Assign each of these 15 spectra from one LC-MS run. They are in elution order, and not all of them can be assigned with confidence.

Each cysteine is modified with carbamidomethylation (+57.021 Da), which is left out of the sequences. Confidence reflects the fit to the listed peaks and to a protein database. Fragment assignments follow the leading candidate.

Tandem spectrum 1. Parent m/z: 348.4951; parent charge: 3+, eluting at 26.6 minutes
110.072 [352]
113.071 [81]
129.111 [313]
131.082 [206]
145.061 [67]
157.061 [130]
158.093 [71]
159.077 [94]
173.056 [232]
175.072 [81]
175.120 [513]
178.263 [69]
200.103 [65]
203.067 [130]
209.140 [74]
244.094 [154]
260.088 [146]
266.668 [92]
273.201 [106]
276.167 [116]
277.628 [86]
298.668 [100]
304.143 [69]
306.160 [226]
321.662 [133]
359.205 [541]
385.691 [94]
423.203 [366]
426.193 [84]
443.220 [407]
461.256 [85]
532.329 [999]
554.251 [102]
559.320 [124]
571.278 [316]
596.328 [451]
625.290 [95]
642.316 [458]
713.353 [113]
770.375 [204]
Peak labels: immonium H at 110.07 | a2 at 131.08 | internal DG-CO at 145.06 | y1-NH3 at 158.09 | b2 at 159.08 | internal DG at 173.06 | internal SD-CO at 175.07 | y1 at 175.12 | internal AQ at 200.10 | internal SD at 203.07 | internal DGA at 244.09 | internal SDG at 260.09 | y4-NH3++ at 277.63 | y2 at 306.16 | y5++ at 321.66 | y7++ at 385.69 | y3-NH3 at 426.19 | y3 at 443.22 | y4-NH3 at 554.25 | y4 at 571.28 | y5-NH3 at 625.29 | y5 at 642.32 | y6 at 713.35 | y7 at 770.38
Peptide: ASDGAAQHMR
Estimated probability: 0.99
Also possible: none

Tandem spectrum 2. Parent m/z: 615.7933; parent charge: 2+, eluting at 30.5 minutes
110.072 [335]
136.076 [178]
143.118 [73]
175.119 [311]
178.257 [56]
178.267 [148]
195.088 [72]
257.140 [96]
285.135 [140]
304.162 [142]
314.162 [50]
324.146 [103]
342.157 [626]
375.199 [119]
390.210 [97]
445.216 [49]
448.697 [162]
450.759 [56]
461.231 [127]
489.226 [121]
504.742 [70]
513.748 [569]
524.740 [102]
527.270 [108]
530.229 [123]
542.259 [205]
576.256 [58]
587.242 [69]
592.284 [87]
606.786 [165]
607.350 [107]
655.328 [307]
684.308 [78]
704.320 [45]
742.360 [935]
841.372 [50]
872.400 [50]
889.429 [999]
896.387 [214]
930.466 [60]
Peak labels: immonium H at 110.07 | y1 at 175.12 | internal GH at 195.09 | internal HF-CO at 257.14 | internal HF at 285.14 | a3 at 314.16 | b3-H2O at 324.15 | b3 at 342.16 | y3 at 390.21 | y8++ at 445.22 | a4 at 461.23 | b4 at 489.23 | y9-H2O++ at 504.74 | y9++ at 513.75 | y4 at 527.27 | y10++ at 542.26 | b5 at 576.26 | parent-H2O++ at 606.79 | y6 at 655.33 | b7 at 704.32 | y7 at 742.36 | b8 at 841.37 | y8-NH3 at 872.40 | y8 at 889.43
Peptide: FGHFSGAHSQR
Estimated probability: 0.99
Also possible: none

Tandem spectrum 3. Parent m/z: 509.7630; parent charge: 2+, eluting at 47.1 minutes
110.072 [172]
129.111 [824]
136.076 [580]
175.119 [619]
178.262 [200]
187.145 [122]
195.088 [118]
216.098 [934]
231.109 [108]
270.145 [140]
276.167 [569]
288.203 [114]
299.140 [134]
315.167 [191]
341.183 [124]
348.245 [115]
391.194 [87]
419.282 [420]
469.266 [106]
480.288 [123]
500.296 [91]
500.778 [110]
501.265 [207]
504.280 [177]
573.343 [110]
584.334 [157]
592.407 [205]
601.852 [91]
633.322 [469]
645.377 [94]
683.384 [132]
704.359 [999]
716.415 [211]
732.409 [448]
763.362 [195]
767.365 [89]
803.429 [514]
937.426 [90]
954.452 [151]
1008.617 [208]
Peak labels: y1 at 175.12 | b2 at 216.10 | y2 at 276.17 | b3 at 315.17 | y3 at 391.19 | y4 at 504.28 | y5 at 633.32 | y6 at 704.36 | y7 at 803.43
Peptide: TNVAEIDTR
Estimated probability: 0.99
Also possible: none

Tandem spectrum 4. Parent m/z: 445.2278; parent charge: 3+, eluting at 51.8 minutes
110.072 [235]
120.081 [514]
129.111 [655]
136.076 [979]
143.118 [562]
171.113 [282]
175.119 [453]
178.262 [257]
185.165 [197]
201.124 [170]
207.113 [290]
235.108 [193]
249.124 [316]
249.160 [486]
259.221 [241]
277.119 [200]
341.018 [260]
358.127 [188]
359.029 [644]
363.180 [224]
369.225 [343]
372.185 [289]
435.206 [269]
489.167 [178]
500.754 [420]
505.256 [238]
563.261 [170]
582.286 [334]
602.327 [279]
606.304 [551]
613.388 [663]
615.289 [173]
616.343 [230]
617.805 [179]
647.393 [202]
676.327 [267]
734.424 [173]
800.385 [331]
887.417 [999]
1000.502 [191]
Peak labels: immonium H at 110.07 | immonium Y at 136.08 | a2 at 143.12 | b2 at 171.11 | y1 at 175.12 | internal LS at 201.12 | internal AY-CO at 207.11 | internal AY at 235.11 | y6-H2O++ at 363.18 | y6++ at 372.19 | y8-H2O++ at 435.21 | y9++ at 500.75 | y4 at 505.26 | y10++ at 582.29 | y5 at 606.30 | y11++ at 617.81 | y7 at 800.39 | y8 at 887.42 | y9 at 1000.50
Peptide: VAYLSGHTMAQR
Estimated probability: 0.99
Also possible: none

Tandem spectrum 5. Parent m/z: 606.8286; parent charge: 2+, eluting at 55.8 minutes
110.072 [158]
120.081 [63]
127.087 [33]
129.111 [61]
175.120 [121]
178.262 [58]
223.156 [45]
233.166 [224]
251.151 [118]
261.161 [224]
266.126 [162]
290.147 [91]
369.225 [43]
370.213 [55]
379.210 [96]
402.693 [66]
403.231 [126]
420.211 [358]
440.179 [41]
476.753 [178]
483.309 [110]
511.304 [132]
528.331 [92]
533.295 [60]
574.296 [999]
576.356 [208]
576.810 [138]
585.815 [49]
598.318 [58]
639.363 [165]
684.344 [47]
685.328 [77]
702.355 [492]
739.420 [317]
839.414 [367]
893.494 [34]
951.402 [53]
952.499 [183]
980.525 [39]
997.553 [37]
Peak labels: immonium H at 110.07 | immonium F at 120.08 | y1 at 175.12 | internal LH-CO at 223.16 | a2 at 233.17 | internal LH at 251.15 | b2 at 261.16 | internal HQ at 266.13 | internal LHQ at 379.21 | y8++ at 420.21 | y9++ at 476.75 | a4 at 483.31 | b4 at 511.30 | y10++ at 533.30 | y6 at 574.30 | parent-NH3++ at 598.32 | b5 at 639.36 | y7-H2O at 684.34 | y7-NH3 at 685.33 | y7 at 702.36 | y8 at 839.41 | y9 at 952.50
Peptide: FLLHQPSGGTR
Estimated probability: 0.99
Also possible: none

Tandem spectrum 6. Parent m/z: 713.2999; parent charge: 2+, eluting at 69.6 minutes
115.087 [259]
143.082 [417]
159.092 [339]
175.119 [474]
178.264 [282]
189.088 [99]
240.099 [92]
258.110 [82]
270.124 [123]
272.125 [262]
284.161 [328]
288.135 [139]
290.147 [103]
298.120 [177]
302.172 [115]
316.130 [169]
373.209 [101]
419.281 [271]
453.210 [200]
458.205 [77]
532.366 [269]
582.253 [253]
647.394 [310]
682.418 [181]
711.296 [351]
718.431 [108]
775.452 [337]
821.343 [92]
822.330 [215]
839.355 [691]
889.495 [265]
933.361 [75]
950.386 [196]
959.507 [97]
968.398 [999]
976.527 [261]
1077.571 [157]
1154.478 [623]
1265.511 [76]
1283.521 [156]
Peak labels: a2 at 115.09 | b2 at 143.08 | immonium W at 159.09 | y1 at 175.12 | internal EQ-H2O at 240.10 | internal EQ at 258.11 | b3 at 272.13 | internal EW-CO at 288.14 | y2 at 290.15 | internal EW-H2O at 298.12 | internal EW at 316.13 | y3 at 453.21 | b4 at 458.21 | y4 at 582.25 | y5 at 711.30 | y6-H2O at 821.34 | y6-NH3 at 822.33 | y6 at 839.36 | y7-H2O at 950.39 | y7 at 968.40 | y8 at 1154.48 | y9-H2O at 1265.51 | y9 at 1283.52
Peptide: AAEWEQEEYDR
Estimated probability: 0.99
Also possible: none

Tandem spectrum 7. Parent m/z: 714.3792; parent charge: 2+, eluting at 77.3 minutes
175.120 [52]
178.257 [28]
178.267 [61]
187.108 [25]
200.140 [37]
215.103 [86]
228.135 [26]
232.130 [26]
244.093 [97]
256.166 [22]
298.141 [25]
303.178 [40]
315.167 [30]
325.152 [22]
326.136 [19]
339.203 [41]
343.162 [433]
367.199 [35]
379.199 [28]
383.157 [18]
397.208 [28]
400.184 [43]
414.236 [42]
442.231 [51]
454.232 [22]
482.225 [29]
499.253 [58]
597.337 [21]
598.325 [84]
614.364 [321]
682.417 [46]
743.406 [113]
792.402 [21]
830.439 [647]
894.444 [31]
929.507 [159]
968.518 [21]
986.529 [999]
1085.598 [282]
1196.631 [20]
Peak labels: y1 at 175.12 | a2 at 187.11 | internal QV-CO at 200.14 | b2 at 215.10 | internal QV at 228.14 | internal DQ at 244.09 | internal VGV at 256.17 | y2 at 303.18 | a3 at 315.17 | b3-H2O at 325.15 | b3-NH3 at 326.14 | b3 at 343.16 | internal DQVG at 400.18 | a4 at 414.24 | b4 at 442.23 | b5-NH3 at 482.23 | b5 at 499.25 | y5-NH3 at 597.34 | b6 at 598.33 | y5 at 614.36 | y6 at 743.41 | y7 at 830.44 | y8 at 929.51 | y9-H2O at 968.52 | y9 at 986.53 | y10 at 1085.60 | y11-NH3 at 1196.63
Peptide: VDQVGVSEPTIQR
Estimated probability: 0.99
Also possible: none

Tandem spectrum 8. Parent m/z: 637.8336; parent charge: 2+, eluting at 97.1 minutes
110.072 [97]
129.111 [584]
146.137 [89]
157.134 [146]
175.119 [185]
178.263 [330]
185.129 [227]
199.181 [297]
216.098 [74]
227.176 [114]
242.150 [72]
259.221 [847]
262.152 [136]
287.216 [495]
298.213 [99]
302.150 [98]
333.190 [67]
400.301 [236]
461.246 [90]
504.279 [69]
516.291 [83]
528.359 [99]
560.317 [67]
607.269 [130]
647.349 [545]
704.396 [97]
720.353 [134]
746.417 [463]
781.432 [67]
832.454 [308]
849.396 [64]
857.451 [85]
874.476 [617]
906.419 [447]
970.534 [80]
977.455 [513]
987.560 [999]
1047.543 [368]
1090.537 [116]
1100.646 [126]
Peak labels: a2 at 157.13 | y1 at 175.12 | b2 at 185.13 | internal IAG at 242.15 | y2 at 262.15 | b3 at 298.21 | y5 at 607.27 | y6 at 720.35 | y7 at 849.40 | y8 at 906.42 | y9 at 977.46 | y10 at 1090.54
Peptide: LAIAGELTEDSR
Estimated probability: 0.99
Also possible: none

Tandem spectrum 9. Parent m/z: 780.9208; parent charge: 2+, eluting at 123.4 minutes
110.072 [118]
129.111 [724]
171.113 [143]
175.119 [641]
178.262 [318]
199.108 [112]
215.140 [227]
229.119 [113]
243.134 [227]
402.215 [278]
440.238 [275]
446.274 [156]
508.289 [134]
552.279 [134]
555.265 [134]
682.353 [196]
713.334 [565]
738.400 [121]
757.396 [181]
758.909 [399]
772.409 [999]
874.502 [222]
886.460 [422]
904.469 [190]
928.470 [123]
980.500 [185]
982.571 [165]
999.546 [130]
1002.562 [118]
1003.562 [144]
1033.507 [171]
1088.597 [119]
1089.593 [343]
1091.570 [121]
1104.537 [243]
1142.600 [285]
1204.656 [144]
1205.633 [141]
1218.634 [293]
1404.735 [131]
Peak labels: y1 at 175.12 | y3-NH3 at 402.22 | parent-NH3++ at 772.41 | b8 at 928.47 | y9 at 1091.57 | b10 at 1142.60 | y10 at 1204.66 | y12 at 1404.74
Peptide: RAEICLANITPFR
Estimated probability: 0.99
Also possible: none

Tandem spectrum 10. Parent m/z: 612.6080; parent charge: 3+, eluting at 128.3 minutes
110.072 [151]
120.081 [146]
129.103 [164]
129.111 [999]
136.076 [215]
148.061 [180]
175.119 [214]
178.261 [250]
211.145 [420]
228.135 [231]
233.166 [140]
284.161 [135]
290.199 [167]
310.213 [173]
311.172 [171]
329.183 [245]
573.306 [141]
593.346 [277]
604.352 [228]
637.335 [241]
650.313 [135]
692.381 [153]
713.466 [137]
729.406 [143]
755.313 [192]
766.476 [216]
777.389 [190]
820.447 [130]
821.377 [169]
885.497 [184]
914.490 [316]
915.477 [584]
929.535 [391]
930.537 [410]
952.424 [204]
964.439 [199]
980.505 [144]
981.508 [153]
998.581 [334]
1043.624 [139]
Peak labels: immonium H at 110.07 | a2 at 129.10 | y1 at 175.12 | b3 at 228.14 | y12++ at 755.31
Peptide: GVAVMIEAEHMCMAMR
Estimated probability: 0.60
Also possible: none of these, 0.40

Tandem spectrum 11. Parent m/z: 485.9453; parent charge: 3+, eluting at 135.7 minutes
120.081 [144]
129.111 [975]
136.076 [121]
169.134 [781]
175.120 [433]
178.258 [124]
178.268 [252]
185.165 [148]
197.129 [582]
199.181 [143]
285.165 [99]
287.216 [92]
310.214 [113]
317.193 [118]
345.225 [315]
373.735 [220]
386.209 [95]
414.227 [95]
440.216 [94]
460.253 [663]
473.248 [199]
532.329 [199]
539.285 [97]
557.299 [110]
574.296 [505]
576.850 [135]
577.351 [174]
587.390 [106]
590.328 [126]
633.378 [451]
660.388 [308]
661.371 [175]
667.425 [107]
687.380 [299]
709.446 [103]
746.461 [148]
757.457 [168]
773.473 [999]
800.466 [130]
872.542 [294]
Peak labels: y1 at 175.12 | b5-H2O at 440.22 | y4 at 473.25 | b6-H2O at 539.29 | b6 at 557.30 | y5 at 574.30 | y6 at 687.38 | y7 at 800.47
Peptide: ESGLAVVLITNSPR
Estimated probability: 0.90
Also possible: none

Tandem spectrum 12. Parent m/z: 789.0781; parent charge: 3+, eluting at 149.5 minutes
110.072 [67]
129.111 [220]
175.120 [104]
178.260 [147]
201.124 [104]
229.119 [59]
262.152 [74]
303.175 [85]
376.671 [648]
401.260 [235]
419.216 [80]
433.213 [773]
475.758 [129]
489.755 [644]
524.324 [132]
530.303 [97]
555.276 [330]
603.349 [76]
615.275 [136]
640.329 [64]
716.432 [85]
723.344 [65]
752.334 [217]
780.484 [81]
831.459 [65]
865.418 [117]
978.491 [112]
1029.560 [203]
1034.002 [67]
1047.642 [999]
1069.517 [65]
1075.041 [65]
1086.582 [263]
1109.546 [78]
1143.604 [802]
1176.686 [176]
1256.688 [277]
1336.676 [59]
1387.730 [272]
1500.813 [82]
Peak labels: immonium H at 110.07 | y1 at 175.12 | internal VE-CO at 201.12 | internal VE at 229.12 | y2 at 262.15 | b6++ at 376.67 | b7++ at 433.21 | b8++ at 489.76 | b9++ at 555.28 | y5 at 603.35 | b5 at 615.28 | b11++ at 640.33 | y6 at 716.43 | b6 at 752.33 | y7 at 831.46 | b7 at 865.42 | y9 at 1029.56 | y10 at 1086.58 | b9 at 1109.55 | y11 at 1143.60 | y12 at 1256.69 | b12 at 1336.68 | y13 at 1387.73 | y14 at 1500.81
Peptide: RDDVEHLIMIGGPTDIVIESR
Estimated probability: 0.99
Also possible: none

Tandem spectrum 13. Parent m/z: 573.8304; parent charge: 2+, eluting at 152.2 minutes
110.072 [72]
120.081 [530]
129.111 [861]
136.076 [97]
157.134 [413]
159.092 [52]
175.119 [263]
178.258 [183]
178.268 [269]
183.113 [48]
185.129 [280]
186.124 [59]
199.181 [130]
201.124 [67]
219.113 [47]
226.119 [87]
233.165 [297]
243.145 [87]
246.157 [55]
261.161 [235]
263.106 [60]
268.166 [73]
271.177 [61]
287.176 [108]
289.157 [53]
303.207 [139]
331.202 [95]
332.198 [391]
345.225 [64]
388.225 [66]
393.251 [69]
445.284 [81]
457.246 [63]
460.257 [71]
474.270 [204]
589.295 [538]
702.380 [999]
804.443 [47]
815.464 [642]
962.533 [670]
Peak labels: immonium F at 120.08 | a2 at 157.13 | y1 at 175.12 | b2 at 185.13 | internal LF-CO at 233.17 | y2 at 246.16 | internal LF at 261.16 | b3 at 332.20 | y3 at 345.23 | b4 at 445.28 | y4-NH3 at 457.25 | y4 at 474.27 | y5 at 589.30 | y6 at 702.38 | y7 at 815.46 | y8 at 962.53
Peptide: ALFLLDEVAR
Estimated probability: 0.99
Also possible: none

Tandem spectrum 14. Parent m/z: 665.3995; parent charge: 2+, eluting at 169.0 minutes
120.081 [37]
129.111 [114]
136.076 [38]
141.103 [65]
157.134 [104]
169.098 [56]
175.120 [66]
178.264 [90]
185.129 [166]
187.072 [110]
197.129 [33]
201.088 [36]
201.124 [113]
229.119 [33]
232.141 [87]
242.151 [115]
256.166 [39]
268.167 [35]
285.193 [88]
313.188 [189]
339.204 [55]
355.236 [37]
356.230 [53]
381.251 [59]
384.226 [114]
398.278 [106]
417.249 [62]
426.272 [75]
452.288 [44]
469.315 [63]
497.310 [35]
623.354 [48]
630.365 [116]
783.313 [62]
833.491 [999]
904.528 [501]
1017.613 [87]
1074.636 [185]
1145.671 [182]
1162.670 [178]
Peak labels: immonium F at 120.08 | internal AP-CO at 141.10 | a2 at 157.13 | internal AP at 169.10 | y1 at 175.12 | b2 at 185.13 | internal SL at 201.12 | internal AGL at 242.15 | b3 at 256.17 | a4 at 285.19 | b4 at 313.19 | internal GLAP at 339.20 | a5 at 398.28 | y7++ at 417.25 | b5 at 426.27 | a6 at 469.32 | b6 at 497.31 | y5 at 623.35 | y7 at 833.49 | y8 at 904.53 | y9 at 1017.61 | y10 at 1074.64 | y11 at 1145.67
Peptide: LAAGLAPLTSLFR
Estimated probability: 0.99
Also possible: none

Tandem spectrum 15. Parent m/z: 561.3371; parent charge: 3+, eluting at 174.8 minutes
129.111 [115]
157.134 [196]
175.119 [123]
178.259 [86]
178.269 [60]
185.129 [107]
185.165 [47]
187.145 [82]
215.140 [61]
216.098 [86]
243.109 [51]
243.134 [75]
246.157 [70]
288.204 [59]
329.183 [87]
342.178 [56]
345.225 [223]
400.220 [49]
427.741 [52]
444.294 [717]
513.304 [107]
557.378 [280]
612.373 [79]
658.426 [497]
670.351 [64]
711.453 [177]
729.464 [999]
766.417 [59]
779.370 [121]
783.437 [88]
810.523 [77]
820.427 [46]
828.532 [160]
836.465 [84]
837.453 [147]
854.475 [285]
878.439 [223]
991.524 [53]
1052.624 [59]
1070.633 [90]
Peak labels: a2 at 157.13 | y1 at 175.12 | b2 at 185.13 | internal LT-CO at 187.15 | internal LT at 215.14 | internal TN at 216.10 | internal GNA at 243.11 | y2 at 246.16 | internal LTN at 329.18 | internal VGNA at 342.18 | y3 at 345.23 | b4 at 400.22 | y4 at 444.29 | b5 at 513.30 | y5 at 557.38 | b6 at 612.37 | y6 at 658.43 | y7-H2O at 711.45 | y7 at 729.46 | b8-NH3 at 766.42 | b8 at 783.44 | y8-H2O at 810.52 | y8 at 828.53 | b9-H2O at 836.47 | b9-NH3 at 837.45 | b9 at 854.48 | y11-H2O at 1052.62 | y11 at 1070.63
Peptide: ALTNLVGNAVATIVVAR
Estimated probability: 0.99
Also possible: none

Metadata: Sample from Rhizobium etli CFN 42. Conditions of this sample: strain: CFN42; material: free-living cells; setting: free-living culture; time: 6 h growth; medium: minimal medium with ammonium chloride and succinate. Proteins were digested with trypsin. The instrument was LTQ, and the fragmentation method was HCD.